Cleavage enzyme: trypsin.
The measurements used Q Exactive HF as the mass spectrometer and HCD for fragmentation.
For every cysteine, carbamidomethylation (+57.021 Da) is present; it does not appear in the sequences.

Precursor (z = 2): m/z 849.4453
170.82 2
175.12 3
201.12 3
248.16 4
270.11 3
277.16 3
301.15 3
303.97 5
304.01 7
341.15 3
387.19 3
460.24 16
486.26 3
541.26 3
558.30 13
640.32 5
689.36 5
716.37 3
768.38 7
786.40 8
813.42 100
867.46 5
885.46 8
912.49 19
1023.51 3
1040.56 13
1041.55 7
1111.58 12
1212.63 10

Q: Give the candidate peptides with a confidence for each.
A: VSLGETAQVPSAPQASR
Chance of being right: 99%

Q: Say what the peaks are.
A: 175.12 = y1 | 558.30 = y5 | 716.37 = y7 | 813.42 = y8 | 912.49 = y9 | 1111.58 = y11 | 1212.63 = y12 | 486.26 = b5 | 786.40 = b8 | 885.46 = b9 | 1023.51 = y10-17 | 640.32 = b7-18 | 867.46 = b9-18 | 201.12 = SL internal | 301.15 = TAQ internal | 387.19 = SLGE internal

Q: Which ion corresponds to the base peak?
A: m/z 813.42 is identified as y8, representing the last 8 residues (PSAPQASR), charge 1+.

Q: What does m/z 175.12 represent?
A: The signal at m/z 175.12 corresponds to y1, namely the last residue (R), charge 1+.

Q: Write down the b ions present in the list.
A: b5, b8 and b9.